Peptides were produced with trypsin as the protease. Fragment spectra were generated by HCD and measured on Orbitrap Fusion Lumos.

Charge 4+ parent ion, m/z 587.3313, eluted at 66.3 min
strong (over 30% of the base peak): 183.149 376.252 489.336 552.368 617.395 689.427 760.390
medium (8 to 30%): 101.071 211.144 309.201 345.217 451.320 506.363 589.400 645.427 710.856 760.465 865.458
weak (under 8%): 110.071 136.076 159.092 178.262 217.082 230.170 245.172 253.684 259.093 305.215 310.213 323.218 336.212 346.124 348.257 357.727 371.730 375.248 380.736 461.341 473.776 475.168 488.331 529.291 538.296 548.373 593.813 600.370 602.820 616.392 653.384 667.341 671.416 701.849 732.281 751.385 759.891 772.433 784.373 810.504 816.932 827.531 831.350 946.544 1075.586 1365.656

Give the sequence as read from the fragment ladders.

Taking the precursor at m/z 587.3313 with its charge of 4+, we get a neutral mass of 2345.296 Da.

y-ion ladder, read starting at the C-terminus, from H2O plus a proton (19.018):
y1 451.320: +432.302 = K(+304.21)
y2 552.368: +101.048 = T
y3 689.427: +137.059 = H
y4 760.465: +71.038 = A
y5 946.544: +186.079 = W
y6 1075.586: +129.042 = E
Intact peptide (MH+) less the final y ion: 1270.72 = a gap (residues unknown)

b ladder from the N-terminus, baseline proton = 1.007:
b1 376.252: +375.245 = A with the terminal +304.21
b2 489.336: +113.084 = L/I
b3 617.395: +128.059 = Q
b5 827.531: +210.136 = possibly L/I + P

Given the precursor mass, the b ion at 827.531 and the y ion at 1075.586 break bonds that are 444.19 apart: a gap (residues unknown)

Sequence with mass gaps: [TMTpro]-ALQ[gap 210.136][gap 444.19]EWAHTK[TMTpro]. I and L are not distinguished.

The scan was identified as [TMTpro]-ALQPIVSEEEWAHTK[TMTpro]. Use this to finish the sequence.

210.136 Da is PI, whose residues add up to 210.137.
444.19 Da is VSEE, whose residues add up to 444.186.
Peptide mass: 2345.288 Da (calculated).

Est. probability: 99%
Assigned peaks: immonium Q 101.071 | immonium H 110.071 | immonium W 159.092 | internal PI-CO 183.149 | internal PI 211.144 | internal SE 217.082 | internal EE 259.093 | intact tag 305.215 | internal PIV 310.213 | y3-H2O 2+ 336.212 | y3 2+ 345.217 | internal SEE 346.124 | a1 348.257 | y4-H2O 2+ 371.730 | b1 376.252 | y4 2+ 380.736 | y1 451.320 | a2 461.341 | y5 2+ 473.776 | internal SEEE 475.168 | b2 489.336 | y6-H2O 2+ 529.291 | y6 2+ 538.296 | y2 552.368 | a3 589.400 | y7-H2O 2+ 593.813 | b3-NH3 600.370 | y7 2+ 602.820 | b3 617.395 | y8 2+ 667.341 | y3-H2O 671.416 | y3 689.427 | y9-H2O 2+ 701.849 | y9 2+ 710.856 | y10-H2O 2+ 751.385 | y10 2+ 760.390 | y4 760.465 | b5-NH3 810.504 | y11 2+ 816.932 | b5 827.531 | y12 2+ 865.458 | y5 946.544 | y6 1075.586